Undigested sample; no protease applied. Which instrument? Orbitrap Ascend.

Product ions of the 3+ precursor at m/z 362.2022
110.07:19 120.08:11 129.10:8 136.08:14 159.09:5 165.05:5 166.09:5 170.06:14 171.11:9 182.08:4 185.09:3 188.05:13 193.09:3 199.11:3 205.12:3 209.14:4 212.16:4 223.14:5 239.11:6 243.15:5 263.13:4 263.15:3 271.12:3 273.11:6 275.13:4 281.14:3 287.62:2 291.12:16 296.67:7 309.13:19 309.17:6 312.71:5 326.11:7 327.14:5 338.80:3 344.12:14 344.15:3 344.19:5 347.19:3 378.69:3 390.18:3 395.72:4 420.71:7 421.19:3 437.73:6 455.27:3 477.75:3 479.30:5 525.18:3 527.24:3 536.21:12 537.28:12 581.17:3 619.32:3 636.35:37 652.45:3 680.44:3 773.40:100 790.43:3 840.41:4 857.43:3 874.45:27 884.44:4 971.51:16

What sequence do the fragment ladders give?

The precursor is at m/z 362.2022, its charge is 3+, and its neutral mass is 1083.585 Da.

y ions in order from the C-terminus, measured from water plus a proton (19.018):
y1 182.08: +163.06 = Y
y(n) 537.28: +355.20 = a gap, left open
y(n) 636.35: +99.07 = V
y(n) 773.40: +137.05 = H
y(n) 874.45: +101.05 = T
y(n) 971.51: +97.06 = P
The whole peptide (MH+) lies 113.08 above the last y ion, matching L/I

Combined: LPTHV[355.20]Y. These steps give only the mass of each gap. Each L may be isoleucine.

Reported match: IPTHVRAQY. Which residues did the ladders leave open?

The gap of 355.20 is RAQ, calculated 355.197.
Its calculated mass is 1083.583 Da, and the precursor gives 1083.585.

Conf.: 99%
What each peak is: y1 = 182.08, y4 = 537.28, y5 = 636.35, y6 = 773.40, y7 = 874.45, y7^2 = 437.73, y8 = 971.51, y5-17 = 619.32, y6-17^2 = 378.69, y7-17 = 857.43, y8-17^2 = 477.75, internal PT-28 = 171.11, internal PT = 199.11, internal TH = 239.11, internal VRAQ = 455.27, imm H = 110.07, imm Y = 136.08